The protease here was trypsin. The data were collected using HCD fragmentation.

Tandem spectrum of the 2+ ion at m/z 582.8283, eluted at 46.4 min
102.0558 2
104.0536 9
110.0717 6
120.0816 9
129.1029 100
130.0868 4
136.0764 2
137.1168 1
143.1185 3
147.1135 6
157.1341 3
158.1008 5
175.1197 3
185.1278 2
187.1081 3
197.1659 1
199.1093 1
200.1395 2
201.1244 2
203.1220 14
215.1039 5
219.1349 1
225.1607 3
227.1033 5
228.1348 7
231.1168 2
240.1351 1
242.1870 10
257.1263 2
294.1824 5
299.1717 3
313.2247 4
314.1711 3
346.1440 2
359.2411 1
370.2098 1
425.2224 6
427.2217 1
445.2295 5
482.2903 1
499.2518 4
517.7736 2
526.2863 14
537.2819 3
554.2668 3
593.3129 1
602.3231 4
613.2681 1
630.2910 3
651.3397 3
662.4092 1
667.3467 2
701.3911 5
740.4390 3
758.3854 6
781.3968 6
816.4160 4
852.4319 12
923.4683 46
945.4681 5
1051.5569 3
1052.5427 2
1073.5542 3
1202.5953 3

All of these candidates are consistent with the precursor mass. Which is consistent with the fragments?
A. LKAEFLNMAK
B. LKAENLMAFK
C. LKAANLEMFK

Candidate C, LKAANLEMFK.

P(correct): 0.99
Explained peaks: 147.1135 -> y1; 294.1824 -> y2; 425.2224 -> y3; 554.2668 -> y4; 667.3467 -> y5; 781.3968 -> y6; 852.4319 -> y7; 923.4683 -> y8; 1051.5569 -> y9; 526.2863 -> y9 2+; 242.1870 -> b2; 313.2247 -> b3; 740.4390 -> b7; 129.1029 -> y1-H2O; 130.0868 -> y1-NH3; 517.7736 -> y9-NH3 2+; 225.1607 -> b2-NH3; 257.1263 -> int AAN; 299.1717 -> int ANL; 370.2098 -> int AANL; 102.0558 -> Imm-E; 104.0536 -> Imm-M; 120.0816 -> Imm-F